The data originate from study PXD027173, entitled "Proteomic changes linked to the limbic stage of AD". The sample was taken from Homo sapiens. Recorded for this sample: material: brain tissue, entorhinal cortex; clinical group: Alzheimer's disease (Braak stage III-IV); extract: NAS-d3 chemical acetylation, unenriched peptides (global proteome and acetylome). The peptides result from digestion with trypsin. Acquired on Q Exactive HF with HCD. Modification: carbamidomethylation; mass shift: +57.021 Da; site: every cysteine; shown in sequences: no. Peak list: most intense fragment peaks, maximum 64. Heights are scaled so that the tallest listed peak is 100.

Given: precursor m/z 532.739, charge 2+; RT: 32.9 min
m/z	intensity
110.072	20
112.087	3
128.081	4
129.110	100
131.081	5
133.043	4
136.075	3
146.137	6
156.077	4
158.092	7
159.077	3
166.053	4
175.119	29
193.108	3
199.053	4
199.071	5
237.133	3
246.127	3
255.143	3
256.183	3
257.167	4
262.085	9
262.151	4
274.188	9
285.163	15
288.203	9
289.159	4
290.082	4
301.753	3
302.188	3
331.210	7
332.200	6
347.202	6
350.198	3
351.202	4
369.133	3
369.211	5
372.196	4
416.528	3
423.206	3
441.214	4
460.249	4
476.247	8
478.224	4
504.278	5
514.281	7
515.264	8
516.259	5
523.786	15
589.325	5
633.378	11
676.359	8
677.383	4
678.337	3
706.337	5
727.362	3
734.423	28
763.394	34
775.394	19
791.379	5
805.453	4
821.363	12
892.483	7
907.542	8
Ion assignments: 175.119 (y1), 288.203 (y2), 504.278 (y4), 678.337 (y6), 775.394 (y7), 290.082 (b2), 158.092 (y1-NH3), 133.043 (a1), 262.085 (a2), 112.087 (imm. R-NH3)
Hits: {"CEPSSTDLR": "firm"}
Modified residues: only the fixed ones
Formula: C41H69N13O18S
Calculated monoisotopic mass: 1063.4604 Da
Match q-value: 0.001
Precursor neutral mass: 1063.463 Da
Stretches of unproven order: C1-E2, T6-D7